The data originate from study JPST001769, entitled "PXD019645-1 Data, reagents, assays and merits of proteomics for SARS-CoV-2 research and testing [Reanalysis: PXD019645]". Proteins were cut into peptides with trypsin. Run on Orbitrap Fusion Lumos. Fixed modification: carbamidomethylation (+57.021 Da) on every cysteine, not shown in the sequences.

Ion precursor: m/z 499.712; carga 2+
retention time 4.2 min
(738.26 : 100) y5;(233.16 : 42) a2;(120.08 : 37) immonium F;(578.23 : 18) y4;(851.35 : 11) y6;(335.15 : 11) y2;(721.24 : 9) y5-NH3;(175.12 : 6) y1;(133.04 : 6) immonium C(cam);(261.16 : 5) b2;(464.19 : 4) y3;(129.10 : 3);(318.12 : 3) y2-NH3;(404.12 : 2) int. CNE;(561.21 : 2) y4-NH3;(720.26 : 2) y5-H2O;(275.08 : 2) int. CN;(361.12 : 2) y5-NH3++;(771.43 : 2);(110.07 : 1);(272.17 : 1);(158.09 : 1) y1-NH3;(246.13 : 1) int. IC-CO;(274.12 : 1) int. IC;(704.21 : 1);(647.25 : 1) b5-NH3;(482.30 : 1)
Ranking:
1. FICNECR	99%
Molecular formula: C40H63N13O13S2; Cleavages seen: 6 of 6; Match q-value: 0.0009; Precursor neutral mass: 997.409 Da; Residues the ladder does not order: none